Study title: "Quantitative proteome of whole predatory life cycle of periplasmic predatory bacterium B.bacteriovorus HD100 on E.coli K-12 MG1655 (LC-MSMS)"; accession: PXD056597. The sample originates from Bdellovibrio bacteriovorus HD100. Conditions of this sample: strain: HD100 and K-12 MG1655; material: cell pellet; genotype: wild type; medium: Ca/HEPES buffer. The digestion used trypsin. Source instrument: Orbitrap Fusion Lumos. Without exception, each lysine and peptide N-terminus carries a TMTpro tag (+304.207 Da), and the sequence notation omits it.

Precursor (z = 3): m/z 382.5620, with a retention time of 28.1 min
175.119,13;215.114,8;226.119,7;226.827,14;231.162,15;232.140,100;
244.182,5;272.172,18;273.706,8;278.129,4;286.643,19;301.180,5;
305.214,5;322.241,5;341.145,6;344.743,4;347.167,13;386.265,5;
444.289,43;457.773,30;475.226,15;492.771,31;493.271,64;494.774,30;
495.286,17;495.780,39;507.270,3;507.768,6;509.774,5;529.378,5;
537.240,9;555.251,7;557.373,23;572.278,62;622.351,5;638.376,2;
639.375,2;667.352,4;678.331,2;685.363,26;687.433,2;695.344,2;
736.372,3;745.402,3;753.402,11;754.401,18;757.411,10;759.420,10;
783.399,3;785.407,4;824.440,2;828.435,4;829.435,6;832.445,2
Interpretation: RLPQDGR
Confidence: 0.85
Not ruled out: RIPQDGR (0.10)
Monoisotopic mass: 1144.6637 Da
Error: +0.4 ppm
Explained intensity: 47%
Cleavages seen: 6 of 6
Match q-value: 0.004
Protein: protein-secreting ATPase (Bd1596, Q6MMN0)
Measured neutral mass: 1144.664 Da
Order not fixed by the main ion series: none
Ions assigned (top candidate): 175.119 y1, 232.140 y2, 347.167 y3, 475.226 y4, 572.278 y5, 286.643 y5^2, 685.363 y6, 231.162 b1^2, 457.773 b5^2, 215.114 y2-NH3, 555.251 y5-NH3, 278.129 y5-NH3^2, 667.352 y6-H2O, 557.373 b2-NH3, 226.119 internal PQ, 341.145 internal PQD, 305.214 intact tag